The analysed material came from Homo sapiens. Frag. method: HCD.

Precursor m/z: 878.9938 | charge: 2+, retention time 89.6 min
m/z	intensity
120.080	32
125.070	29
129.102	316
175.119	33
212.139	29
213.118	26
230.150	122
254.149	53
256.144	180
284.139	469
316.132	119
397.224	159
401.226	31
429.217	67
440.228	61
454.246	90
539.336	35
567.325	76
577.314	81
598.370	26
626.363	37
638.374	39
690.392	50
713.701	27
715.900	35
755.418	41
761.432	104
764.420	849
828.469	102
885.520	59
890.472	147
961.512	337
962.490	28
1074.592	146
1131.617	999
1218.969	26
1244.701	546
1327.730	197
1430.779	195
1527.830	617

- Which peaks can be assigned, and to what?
    175.119 y1
  212.139 b2-H2O
  230.150 b2
  256.144 int PW-CO
  284.139 int PW
  397.224 int PWI
  454.246 int PWIG
  567.325 int PWIGL
  577.314 y5
  598.370 a5
  626.363 b5
  690.392 y6
  715.900 y13(2+)
  755.418 y14-H2O(2+)
  761.432 y7
  764.420 y14(2+)
  828.469 y15(2+)
  890.472 y8
  961.512 y9
  1074.592 y10
  1131.617 y11
  1244.701 y12
  1430.779 y13
  1527.830 y14

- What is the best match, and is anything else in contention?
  {"TKPWIGLAEALGTLMR": 0.99}

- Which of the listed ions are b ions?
  b2 and b5.